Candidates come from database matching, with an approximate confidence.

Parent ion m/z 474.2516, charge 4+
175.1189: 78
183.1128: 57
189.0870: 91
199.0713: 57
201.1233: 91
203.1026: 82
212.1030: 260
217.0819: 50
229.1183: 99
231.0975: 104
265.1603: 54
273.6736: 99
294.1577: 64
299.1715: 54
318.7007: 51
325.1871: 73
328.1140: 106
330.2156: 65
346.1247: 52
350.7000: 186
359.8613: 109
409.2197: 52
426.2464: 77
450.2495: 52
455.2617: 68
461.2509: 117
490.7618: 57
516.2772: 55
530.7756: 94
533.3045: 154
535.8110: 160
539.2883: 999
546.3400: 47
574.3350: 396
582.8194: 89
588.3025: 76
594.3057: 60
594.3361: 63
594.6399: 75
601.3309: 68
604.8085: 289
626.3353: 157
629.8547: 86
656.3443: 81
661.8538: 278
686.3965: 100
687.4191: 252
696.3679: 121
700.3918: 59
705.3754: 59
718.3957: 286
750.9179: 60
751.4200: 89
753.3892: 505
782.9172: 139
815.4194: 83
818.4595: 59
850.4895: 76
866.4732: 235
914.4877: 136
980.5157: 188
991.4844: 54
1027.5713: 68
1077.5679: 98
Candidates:
1. IDTELASHIVDLHM(ox)KR [near certain, 99%]
Modifications: oxidation on M14
Molecular formula: C81H136N24O26S
Theoretical neutral mass: 1892.9778 Da
Precursor error: -0.3 ppm
Matched intensity: 33%
Bonds covered: 14 of 15
Taxon: Saccharomyces cerevisiae
Neutral mass: 1892.977 Da
Order not shown by the fragments: M14-K15
Fragment assignments: 175.1189: y1, 201.1233: a2, 229.1183: b2, 294.1577: y4^2, 318.7007: y5-CH4SO^2, 328.1140: int. DTE-H2O, 346.1247: int. DTE, 350.7000: y5^2, 409.2197: int. LASH, 450.2495: y3, 582.8194: y9^2, 594.3057: y15^3, 594.3361: y10-CH4SO^2, 594.6399: y15^3 isotope, 626.3353: y10^2, 629.8547: y11-CH4SO^2, 661.8538: y11^2, 686.3965: y12-CH4SO^2, 700.3918: y5, 718.3957: y12^2, 750.9179: y13-CH4SO^2, 751.4200: y6-CH4SO, 782.9172: y13^2, 815.4194: y6, 850.4895: y7-CH4SO, 914.4877: y7, 1027.5713: y8

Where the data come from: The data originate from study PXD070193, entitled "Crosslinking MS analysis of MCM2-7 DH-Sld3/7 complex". This sample is of Saccharomyces cerevisiae origin. Sample details: run type: fraction series; material: purified MCM2-7 double hexamer-Sld3/Sld7 protein complex; treatment: BS3 crosslinking; dose: 5 mM BS3; extract: tryptic peptides, size exclusion enriched crosslinked peptides; fraction: SEC fraction 10. Digest: trypsin. Analysis was carried out on Orbitrap Fusion Lumos.